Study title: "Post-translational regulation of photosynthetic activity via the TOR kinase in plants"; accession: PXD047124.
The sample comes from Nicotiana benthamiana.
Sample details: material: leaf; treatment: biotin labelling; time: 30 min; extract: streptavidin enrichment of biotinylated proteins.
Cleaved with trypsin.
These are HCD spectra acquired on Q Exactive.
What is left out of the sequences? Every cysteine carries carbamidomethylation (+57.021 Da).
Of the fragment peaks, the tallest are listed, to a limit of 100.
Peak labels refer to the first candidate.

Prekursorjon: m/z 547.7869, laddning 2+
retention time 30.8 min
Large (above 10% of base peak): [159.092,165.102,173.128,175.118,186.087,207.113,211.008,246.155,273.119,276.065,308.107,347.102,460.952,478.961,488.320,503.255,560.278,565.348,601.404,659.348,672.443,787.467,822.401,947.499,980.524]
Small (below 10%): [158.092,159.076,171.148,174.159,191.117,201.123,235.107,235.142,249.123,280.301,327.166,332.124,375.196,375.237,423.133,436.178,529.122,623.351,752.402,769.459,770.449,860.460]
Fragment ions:
175.118 → y1 +R
375.237 → y3 +SI
488.320 → y4 +I
601.404 → y5 +L
672.443 → y6 +A
787.467 → y7 +D
947.499 → y8 +C
308.107 → b2 +FC
423.133 → b3 +D
158.092 → y1-NH3
769.459 → y7-H2O
347.102 → CDA internal
Proposed sequence: FCDALISIR [99%]
PTMs: only the fixed ones
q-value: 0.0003